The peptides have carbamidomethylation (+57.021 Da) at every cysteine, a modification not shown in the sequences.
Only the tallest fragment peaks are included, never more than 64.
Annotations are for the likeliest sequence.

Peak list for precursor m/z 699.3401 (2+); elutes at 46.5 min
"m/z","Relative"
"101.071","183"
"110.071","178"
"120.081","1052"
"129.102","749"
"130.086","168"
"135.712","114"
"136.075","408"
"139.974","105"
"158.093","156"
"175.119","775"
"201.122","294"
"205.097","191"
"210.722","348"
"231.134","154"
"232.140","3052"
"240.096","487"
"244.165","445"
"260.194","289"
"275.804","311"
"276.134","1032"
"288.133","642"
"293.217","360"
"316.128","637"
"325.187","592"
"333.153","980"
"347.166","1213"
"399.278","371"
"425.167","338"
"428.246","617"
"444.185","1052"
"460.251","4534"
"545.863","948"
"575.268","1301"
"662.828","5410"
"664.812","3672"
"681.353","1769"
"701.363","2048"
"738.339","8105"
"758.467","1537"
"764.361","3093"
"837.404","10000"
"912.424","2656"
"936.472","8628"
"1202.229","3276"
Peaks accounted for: imm Q at 101.071, imm F at 120.081, imm Y at 136.075, y1-NH3 at 158.093, y1 at 175.119, int. GF at 205.097, y2 at 232.140, int. FQ at 276.134, b3-H2O at 316.128, int. GFQ at 333.153, y3 at 347.166, b4-H2O at 444.185, y4 at 460.251, y5 at 575.268, y6 at 738.339, y7 at 837.404, y8 at 936.472
Matches:
#1 EGFQVVYDIN(deam)GR, probability 99%
PTMs: deamidation on N10
Formula: C62H92N16O21
Monoisotopic mass: 1396.6623 Da
Explained intensity: 58%
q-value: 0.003
Protein match: 38 kDa ribosome-associated protein (Rap38, Q6Y682)
Location: 134-145
Organism: Chlamydomonas reinhardtii
Neutral mass: 1396.666 Da
Order taken from the database: E1-Q4

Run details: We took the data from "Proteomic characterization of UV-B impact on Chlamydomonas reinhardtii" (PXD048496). The sample comes from Chlamydomonas reinhardtii. The study examines how UV-B exposure changes the proteome of the green alga Chlamydomonas reinhardtii, with attention to photoprotection and light-harvesting complex proteins. Cells were exposed to UV-B or kept under a UV-B-blocking filter, both under dim white light, for 16 h, in three biological replicates each. The peptides come from proteins digested with trypsin. MS used: Q Exactive HF.